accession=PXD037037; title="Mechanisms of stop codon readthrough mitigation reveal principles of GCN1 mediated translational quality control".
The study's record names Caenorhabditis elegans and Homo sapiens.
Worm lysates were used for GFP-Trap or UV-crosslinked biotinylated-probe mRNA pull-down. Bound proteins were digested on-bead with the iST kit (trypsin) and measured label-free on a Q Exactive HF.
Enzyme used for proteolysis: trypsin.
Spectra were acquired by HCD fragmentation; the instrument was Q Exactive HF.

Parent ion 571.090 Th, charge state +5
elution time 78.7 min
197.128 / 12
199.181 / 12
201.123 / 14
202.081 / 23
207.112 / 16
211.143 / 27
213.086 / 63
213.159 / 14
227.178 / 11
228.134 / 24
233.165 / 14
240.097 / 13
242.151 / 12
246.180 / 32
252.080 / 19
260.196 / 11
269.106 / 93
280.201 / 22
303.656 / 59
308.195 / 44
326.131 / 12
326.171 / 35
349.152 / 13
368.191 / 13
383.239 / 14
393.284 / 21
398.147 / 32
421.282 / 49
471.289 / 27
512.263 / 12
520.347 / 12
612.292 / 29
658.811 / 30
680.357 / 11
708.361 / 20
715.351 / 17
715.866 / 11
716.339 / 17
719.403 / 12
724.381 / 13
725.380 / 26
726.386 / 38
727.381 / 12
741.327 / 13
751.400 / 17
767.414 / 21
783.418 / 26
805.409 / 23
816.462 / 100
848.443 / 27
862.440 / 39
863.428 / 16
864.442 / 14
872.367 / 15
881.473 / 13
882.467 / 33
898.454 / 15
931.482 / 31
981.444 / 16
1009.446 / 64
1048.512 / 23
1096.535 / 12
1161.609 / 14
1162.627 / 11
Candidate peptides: {"MHEQQFAHPPLLVLNSFGPHGMHVK": "99%"}
Modified residues: none
Molecular formula: C130H195N37O32S2
Bonds covered: 11 of 24
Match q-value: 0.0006
Protein match: Suppressor of SWI4 1 homolog (PPAN, Q9NQ55)
Location: 130-154
Precursor neutral mass: 2850.414 Da
Labelled peaks:
246.18 → y2
383.24 → y3
708.36 → y6
805.41 → y7
862.44 → y8
1096.54 → y10
269.11 → b2
398.15 → b3
872.37 → b7
658.81 → b11^2+
715.35 → b12^2+
308.20 → PPL internal
349.15 → NSF internal
421.28 → PPLL internal
520.35 → PPLLV internal